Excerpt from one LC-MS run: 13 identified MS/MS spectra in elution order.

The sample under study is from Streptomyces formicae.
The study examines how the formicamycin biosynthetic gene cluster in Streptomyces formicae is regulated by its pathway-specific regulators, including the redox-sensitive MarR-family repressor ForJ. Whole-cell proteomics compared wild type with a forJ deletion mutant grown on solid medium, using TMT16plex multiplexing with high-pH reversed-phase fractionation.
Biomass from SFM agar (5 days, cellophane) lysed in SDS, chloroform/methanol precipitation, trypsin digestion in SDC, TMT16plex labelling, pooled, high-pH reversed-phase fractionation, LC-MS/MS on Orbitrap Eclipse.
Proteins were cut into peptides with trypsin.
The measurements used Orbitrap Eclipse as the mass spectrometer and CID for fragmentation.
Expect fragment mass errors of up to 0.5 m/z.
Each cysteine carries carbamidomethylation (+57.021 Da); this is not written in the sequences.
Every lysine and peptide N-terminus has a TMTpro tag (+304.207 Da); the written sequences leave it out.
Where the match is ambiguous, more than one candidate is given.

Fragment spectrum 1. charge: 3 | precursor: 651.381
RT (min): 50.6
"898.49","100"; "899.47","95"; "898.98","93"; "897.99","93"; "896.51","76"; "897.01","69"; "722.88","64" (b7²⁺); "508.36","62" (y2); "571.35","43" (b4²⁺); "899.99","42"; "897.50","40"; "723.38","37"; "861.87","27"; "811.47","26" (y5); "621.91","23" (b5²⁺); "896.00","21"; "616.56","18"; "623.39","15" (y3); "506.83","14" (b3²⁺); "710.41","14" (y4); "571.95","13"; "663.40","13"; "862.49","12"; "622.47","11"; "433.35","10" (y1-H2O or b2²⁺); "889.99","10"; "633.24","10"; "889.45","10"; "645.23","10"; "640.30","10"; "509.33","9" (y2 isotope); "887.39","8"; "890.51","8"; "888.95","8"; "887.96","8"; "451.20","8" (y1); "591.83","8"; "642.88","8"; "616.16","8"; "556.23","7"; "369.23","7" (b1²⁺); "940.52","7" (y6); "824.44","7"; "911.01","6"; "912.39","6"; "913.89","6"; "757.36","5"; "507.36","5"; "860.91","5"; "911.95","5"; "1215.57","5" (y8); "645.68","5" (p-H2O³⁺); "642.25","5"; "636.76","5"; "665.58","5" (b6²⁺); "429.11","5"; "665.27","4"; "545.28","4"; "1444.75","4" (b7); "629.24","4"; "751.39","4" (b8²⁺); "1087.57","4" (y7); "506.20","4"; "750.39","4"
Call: KQFETSDGK, 99%
Chemical formula: C68[13C]21H145N15[15N]6O26
Monoisotopic mass: 1951.1196 Da
Residues whose order the peaks leave open: none

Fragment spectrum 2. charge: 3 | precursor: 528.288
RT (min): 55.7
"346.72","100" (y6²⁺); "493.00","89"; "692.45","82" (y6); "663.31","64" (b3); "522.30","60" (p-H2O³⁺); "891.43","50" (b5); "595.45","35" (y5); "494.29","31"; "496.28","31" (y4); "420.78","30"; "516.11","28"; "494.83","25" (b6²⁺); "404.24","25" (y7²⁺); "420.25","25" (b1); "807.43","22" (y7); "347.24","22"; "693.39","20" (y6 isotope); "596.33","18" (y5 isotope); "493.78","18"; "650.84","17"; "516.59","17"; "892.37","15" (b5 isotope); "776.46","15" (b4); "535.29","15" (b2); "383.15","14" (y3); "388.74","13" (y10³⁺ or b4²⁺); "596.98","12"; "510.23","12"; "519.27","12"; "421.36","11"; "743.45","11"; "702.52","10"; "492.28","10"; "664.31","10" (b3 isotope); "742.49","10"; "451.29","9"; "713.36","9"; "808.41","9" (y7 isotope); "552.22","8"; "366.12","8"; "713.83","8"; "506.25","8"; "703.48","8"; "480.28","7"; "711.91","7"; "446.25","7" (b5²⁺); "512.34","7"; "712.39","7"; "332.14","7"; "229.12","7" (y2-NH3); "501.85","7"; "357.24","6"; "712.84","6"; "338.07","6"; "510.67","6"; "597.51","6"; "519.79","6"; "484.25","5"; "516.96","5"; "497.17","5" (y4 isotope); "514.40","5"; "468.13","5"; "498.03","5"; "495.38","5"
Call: DDQLDPVLHAR, 99%
Chemical formula: C62[13C]7H112N18[15N]2O22
Monoisotopic mass: 1581.8436 Da
Residues whose order the peaks leave open: H9-R11

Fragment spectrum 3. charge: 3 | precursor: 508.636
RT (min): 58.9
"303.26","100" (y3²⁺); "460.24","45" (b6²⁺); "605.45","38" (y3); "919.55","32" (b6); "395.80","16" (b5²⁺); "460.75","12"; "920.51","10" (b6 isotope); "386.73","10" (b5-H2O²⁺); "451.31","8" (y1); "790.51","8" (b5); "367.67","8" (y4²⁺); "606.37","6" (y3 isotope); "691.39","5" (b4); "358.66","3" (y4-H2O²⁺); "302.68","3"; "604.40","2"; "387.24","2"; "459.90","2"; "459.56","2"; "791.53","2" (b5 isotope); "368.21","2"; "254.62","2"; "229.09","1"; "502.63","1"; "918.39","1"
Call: DLGTVEPGK, 99%
Chemical formula: C55[13C]14H116N12[15N]4O21
Monoisotopic mass: 1522.8852 Da
Residues whose order the peaks leave open: D1-T4, P7-G8

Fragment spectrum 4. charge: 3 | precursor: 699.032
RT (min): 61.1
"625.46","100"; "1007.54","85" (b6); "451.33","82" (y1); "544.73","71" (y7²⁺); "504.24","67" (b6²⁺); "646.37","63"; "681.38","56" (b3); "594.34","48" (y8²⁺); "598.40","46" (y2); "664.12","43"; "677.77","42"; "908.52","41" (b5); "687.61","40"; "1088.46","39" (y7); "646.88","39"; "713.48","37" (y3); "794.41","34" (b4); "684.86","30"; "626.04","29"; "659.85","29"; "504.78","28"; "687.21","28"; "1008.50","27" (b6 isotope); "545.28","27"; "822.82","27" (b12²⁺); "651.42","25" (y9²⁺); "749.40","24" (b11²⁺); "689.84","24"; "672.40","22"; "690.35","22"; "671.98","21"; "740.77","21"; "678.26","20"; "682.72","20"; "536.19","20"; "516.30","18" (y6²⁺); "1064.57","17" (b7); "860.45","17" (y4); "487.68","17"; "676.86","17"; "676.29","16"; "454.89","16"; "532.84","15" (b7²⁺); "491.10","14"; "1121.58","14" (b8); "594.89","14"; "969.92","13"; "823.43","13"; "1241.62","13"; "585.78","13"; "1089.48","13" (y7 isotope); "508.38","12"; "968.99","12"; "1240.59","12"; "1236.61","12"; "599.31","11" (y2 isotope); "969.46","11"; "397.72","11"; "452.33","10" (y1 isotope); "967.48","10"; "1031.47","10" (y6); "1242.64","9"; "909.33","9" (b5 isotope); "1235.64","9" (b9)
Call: TM[Oxidation]QLNVGGNM[Oxidation]DFK, 99%
Chemical formula: C77[13C]14H149N19[15N]4O28S2
Monoisotopic mass: 2094.0735 Da
Residues whose order the peaks leave open: T1-Q3

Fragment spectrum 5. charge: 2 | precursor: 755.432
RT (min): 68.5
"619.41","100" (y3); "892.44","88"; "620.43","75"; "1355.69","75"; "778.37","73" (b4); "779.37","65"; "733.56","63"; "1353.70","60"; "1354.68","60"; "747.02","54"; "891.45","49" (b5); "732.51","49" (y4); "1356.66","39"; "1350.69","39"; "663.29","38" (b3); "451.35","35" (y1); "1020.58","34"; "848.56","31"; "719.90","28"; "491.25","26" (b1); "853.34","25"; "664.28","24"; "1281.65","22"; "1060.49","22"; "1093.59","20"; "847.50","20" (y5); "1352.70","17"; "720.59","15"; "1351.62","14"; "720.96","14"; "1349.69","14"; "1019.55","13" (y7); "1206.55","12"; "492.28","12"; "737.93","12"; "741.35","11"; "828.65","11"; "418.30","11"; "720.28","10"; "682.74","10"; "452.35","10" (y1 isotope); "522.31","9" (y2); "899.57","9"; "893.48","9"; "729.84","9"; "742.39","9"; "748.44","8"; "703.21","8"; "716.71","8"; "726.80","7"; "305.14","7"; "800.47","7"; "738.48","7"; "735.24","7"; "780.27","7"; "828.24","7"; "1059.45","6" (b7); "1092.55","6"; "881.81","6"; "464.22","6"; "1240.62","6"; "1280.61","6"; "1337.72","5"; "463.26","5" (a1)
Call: WGDDIPAK, 99%
Chemical formula: C57[13C]14H110N12[15N]4O19
Monoisotopic mass: 1508.8484 Da
Residues whose order the peaks leave open: G2-D3

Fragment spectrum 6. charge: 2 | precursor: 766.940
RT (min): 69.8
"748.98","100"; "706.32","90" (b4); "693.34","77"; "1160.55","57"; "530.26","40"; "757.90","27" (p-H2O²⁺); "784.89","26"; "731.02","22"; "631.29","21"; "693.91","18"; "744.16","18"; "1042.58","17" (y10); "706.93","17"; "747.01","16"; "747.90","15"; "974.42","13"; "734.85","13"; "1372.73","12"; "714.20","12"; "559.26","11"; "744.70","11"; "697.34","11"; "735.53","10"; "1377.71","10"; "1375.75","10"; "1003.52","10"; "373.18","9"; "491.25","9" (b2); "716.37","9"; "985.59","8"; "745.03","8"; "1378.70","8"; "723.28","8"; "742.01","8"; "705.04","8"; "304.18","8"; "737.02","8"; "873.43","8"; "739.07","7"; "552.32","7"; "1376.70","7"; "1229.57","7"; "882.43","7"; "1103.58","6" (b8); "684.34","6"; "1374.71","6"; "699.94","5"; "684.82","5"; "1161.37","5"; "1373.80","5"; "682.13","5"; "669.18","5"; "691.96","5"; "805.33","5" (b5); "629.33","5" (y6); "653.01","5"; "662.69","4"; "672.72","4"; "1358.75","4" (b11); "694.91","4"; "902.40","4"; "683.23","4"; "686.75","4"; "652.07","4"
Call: ADTNVVQALAAR, 90%
Chemical formula: C59[13C]7H114N18[15N]2O21
Monoisotopic mass: 1531.8643 Da
Residues whose order the peaks leave open: A1-D2, T3-N4, Q7-A8, L9-A11

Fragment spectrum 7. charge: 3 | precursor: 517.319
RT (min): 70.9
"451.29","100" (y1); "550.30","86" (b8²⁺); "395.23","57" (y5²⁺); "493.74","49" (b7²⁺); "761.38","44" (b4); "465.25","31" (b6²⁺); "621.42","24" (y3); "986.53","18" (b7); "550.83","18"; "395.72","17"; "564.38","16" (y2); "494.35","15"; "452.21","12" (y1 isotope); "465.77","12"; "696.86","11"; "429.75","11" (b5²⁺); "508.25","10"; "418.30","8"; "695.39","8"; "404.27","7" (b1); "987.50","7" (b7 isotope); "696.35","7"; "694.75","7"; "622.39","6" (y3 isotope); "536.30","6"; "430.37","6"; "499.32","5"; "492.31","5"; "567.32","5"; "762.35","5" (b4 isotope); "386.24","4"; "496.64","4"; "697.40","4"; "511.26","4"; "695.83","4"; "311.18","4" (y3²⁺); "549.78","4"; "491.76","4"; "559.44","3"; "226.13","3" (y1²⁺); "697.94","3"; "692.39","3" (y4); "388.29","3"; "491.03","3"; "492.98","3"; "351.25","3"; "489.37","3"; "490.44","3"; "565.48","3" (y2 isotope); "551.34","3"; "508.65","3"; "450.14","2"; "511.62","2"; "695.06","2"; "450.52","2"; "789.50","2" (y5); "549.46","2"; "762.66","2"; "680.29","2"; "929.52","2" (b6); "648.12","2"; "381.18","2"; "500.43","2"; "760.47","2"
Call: VEDLPAGIK, 99%
Chemical formula: C58[13C]14H122N12[15N]4O20
Monoisotopic mass: 1548.9372 Da
Residues whose order the peaks leave open: E2-L4

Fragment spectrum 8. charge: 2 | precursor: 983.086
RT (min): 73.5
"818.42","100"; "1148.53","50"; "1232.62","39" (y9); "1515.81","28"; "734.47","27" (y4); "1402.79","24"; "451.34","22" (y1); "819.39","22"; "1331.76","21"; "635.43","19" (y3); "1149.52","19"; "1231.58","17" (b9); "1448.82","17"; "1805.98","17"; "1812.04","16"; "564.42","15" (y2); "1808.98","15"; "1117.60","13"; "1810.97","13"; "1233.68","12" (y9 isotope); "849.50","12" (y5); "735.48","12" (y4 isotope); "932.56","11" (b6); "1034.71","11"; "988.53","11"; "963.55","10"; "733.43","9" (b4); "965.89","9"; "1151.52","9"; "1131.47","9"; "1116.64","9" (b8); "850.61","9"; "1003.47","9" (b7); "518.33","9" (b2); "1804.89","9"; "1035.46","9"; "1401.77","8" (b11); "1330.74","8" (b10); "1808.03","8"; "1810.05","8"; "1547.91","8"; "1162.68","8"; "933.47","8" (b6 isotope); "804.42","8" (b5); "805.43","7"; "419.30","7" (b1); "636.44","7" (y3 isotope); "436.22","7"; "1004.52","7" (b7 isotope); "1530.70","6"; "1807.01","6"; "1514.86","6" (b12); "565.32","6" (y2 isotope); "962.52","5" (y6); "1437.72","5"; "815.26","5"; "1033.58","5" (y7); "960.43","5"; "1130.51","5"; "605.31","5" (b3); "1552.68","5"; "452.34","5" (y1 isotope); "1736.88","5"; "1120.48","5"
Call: NVSQAQALDVALK, 99%
Chemical formula: C74[13C]14H151N19[15N]4O26
Monoisotopic mass: 1964.1552 Da
Residues whose order the peaks leave open: none

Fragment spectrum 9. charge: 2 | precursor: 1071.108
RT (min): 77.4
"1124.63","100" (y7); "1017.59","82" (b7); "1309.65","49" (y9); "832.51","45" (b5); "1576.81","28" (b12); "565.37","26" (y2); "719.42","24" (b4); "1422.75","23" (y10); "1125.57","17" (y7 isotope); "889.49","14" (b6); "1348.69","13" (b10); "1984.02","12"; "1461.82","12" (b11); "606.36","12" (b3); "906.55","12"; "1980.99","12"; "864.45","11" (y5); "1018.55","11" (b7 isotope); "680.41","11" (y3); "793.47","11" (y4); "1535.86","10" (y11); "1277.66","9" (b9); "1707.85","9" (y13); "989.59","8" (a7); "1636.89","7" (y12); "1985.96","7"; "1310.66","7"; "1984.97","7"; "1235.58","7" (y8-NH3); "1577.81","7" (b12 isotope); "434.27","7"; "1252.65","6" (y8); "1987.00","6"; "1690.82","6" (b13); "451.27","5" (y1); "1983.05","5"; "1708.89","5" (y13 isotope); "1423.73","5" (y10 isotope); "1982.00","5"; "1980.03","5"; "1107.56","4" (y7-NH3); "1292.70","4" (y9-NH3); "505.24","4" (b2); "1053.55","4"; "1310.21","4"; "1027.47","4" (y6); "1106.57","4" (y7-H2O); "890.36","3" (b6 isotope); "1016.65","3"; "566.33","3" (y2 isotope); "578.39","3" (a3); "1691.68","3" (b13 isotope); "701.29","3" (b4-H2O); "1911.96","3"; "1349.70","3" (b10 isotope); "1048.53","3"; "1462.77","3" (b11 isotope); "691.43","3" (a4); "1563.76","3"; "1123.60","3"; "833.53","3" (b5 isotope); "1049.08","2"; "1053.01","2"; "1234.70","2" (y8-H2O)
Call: EATLLGQPYALDNK, 99%
Chemical formula: C84[13C]14H159N19[15N]4O29
Monoisotopic mass: 2140.2025 Da
Residues whose order the peaks leave open: none

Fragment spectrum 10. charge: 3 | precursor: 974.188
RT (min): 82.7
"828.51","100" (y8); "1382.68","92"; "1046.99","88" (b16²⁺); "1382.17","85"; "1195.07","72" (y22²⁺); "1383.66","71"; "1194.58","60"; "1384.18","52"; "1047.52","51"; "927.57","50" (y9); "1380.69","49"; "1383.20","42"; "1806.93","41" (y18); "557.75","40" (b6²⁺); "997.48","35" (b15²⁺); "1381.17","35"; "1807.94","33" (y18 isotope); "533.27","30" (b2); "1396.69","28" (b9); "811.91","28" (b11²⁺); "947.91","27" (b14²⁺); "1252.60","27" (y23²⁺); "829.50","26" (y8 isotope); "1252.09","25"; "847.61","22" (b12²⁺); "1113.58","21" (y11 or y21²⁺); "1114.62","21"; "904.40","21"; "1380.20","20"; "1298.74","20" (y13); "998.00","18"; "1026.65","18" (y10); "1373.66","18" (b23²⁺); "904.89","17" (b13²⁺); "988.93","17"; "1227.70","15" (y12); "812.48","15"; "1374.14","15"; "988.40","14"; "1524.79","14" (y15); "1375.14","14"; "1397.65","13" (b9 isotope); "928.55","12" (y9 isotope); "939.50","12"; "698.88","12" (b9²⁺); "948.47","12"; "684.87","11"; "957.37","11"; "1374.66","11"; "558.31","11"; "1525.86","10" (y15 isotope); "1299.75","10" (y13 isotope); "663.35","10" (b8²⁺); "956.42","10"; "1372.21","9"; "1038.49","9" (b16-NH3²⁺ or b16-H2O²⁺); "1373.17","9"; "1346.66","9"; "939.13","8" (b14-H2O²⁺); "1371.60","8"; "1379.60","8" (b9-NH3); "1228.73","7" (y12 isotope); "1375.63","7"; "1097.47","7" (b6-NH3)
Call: IDYFRDPNAPEANSVVPSVTAVVR, 99%
Chemical formula: C124[13C]7H207N33[15N]2O40
Monoisotopic mass: 2919.5415 Da
Residues whose order the peaks leave open: Y3-D6, P7-N8, P10-E11, P17-V23

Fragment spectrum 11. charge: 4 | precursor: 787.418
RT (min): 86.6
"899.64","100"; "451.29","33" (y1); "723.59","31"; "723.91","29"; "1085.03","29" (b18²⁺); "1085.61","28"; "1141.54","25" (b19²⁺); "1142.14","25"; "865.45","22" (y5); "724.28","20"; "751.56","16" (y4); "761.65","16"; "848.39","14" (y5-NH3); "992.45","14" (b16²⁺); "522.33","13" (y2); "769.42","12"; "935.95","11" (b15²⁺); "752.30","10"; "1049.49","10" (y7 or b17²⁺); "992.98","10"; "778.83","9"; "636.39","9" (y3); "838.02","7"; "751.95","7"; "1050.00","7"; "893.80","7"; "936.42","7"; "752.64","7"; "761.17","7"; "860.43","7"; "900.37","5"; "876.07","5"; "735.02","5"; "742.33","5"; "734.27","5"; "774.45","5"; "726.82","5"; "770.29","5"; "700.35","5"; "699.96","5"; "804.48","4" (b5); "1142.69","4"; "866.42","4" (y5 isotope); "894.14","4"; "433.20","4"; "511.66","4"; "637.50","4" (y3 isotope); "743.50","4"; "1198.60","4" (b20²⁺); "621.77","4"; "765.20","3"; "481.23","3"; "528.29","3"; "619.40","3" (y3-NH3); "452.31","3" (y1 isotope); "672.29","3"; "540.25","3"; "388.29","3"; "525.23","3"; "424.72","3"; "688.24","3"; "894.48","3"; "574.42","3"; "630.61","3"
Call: EVTIGFAGPQADHGWLNAINDNAK, 90%
Chemical formula: C128[13C]14H218N34[15N]4O42
Monoisotopic mass: 3145.6442 Da
Residues whose order the peaks leave open: E1-G5, F6-W15, N17-A18

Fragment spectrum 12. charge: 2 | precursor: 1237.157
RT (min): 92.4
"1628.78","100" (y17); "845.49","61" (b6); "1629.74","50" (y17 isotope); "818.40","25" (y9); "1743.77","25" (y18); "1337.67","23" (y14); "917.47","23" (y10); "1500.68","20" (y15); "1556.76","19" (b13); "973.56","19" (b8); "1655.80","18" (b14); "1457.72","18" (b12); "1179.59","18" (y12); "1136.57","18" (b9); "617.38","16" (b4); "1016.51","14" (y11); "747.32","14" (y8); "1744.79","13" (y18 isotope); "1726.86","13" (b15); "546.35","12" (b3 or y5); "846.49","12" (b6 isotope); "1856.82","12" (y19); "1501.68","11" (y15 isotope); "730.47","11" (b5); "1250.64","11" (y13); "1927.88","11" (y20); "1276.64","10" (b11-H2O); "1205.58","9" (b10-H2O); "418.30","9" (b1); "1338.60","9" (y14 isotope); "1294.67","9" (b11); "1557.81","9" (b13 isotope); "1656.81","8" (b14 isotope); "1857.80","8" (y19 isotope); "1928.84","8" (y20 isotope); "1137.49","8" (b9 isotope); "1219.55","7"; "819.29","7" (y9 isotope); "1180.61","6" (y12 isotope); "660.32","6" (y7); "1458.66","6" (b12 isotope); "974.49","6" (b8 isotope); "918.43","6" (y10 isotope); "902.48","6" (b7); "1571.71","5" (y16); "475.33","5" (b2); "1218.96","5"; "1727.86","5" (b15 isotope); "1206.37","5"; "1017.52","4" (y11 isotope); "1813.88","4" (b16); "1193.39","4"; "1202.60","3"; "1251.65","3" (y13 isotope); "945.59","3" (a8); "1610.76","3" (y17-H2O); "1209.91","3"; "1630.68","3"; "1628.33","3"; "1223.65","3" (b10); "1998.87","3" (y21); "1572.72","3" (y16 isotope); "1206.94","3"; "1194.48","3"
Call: LGAALDGAYSAYVVASGGGQSVR, 99%
Chemical formula: C102[13C]7H174N28[15N]2O35
Monoisotopic mass: 2472.2933 Da
Residues whose order the peaks leave open: G17-R23

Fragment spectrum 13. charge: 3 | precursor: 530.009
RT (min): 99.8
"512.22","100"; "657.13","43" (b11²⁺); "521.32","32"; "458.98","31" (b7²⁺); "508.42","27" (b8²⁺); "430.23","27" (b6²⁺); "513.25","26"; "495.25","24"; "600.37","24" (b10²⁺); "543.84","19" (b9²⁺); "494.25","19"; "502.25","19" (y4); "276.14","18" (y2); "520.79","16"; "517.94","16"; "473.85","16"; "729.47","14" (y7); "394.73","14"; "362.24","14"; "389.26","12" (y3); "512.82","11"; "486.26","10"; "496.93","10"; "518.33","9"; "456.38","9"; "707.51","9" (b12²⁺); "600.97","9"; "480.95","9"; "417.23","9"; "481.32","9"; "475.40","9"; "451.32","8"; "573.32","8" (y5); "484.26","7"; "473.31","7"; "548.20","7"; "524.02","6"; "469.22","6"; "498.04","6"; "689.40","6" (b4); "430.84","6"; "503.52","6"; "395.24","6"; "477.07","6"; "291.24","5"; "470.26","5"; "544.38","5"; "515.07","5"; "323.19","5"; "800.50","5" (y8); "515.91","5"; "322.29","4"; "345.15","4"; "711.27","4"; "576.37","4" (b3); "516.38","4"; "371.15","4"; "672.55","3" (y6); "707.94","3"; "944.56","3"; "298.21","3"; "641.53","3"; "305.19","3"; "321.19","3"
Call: TVALVAGVALLTR, 90%
Chemical formula: C66[13C]7H131N17[15N]2O19
Monoisotopic mass: 1587.0044 Da
Residues whose order the peaks leave open: T1-A3